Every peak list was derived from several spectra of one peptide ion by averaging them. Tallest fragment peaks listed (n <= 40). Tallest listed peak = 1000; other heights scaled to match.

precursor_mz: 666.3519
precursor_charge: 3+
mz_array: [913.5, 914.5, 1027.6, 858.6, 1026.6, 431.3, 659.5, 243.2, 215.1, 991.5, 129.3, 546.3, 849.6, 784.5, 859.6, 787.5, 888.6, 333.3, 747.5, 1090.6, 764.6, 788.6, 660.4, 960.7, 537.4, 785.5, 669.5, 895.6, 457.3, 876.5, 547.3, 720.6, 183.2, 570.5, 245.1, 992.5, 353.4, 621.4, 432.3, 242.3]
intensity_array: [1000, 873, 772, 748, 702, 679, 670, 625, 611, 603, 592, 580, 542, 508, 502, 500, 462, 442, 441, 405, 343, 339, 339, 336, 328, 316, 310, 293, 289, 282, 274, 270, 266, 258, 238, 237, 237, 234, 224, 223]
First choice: RANDIVDELLAQIDAANR
Confidence: 0.99
Modified residues: none | Monoisotopic mass: 1996.0338 Da | Share of listed intensity explained: 51%
Fragment ions: {"b8": 913.5, "y8": 858.6, "b9": 1026.6, "y4": 431.3, "y6": 659.5, "a1": 129.3, "y5": 546.3, "b7": 784.5, "y8 13C": 859.6, "y7": 787.5, "y6 13C": 660.4, "b7 13C": 785.5, "b6": 669.5, "b8-H2O": 895.6, "b4": 457.3, "y16-H2O++": 876.5, "y5 13C": 547.3, "b5 or b10++": 570.5, "y4 13C": 432.3}

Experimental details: Origin (species): Zea mays. The fragmentation method was HCD. Fragment tolerance: 0.5 m/z.